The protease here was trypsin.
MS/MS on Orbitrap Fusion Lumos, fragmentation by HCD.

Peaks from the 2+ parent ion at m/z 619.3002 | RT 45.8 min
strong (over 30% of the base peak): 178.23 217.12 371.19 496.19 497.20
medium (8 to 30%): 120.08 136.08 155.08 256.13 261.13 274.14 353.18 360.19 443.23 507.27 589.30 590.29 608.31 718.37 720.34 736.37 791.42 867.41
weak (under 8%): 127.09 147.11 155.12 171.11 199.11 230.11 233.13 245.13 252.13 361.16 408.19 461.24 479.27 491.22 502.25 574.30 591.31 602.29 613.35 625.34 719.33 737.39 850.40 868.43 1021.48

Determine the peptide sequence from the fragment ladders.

In neutral form, the 2+ precursor at m/z 619.3002 has a mass of 1236.586 Da.

With water plus a proton (19.018) as the starting point, the y ladder from the C-terminus reads:
y2 217.12: +198.10 = a gap (could be P + T, in either order)
y3 274.14: +57.02 = G
y4 371.19: +97.05 = P
MH+ exceeds the last y ion by 866.40, corresponding to an unresolved gap

Starting from a proton (1.007), the b series reads from the N-terminus:
b2 245.13: +244.12 = a gap (could be F + P, or L/I + M, in either order)
b3 408.19: +163.06 = Y
b4 507.27: +99.08 = V
b5 608.31: +101.04 = T
b6 736.37: +128.06 = Q
b7 867.41: +131.04 = M
b9 1021.48: +154.07 = a gap (could be G + P, in either order)
MH+ minus water minus the last b ion: 198.10 = a gap (could be P + T, in either order)

Reading, N- to C-terminus: [gap 244.12]YVTQMPG[gap 198.10] (unresolved stretches are given as masses).

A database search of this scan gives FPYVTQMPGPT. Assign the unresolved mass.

244.12 Da is FP, whose residues add up to 244.121.
198.10 Da is PT, whose residues add up to 198.100.
Calculated mass 1236.585 Da; observed 1236.586 Da.

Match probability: 0.99
Peak assignments:
Imm-F	120.08
internal PG-CO	127.09
Imm-Y	136.08
internal PG	155.08
y2-H2O	199.11
y2	217.12
internal TQ	230.11
internal PY-CO	233.13
b2	245.13
internal PGP	252.13
y3-H2O	256.13
internal PY	261.13
y3	274.14
y4-H2O	353.18
internal PYV	360.19
internal TQM	361.16
y4	371.19
b3	408.19
a4	479.27
b4	507.27
internal PYVTQ	589.30
b5	608.31
b6-H2O	718.37
b6-NH3	719.33
internal PYVTQM	720.34
b6	736.37
b7	867.41
b9	1021.48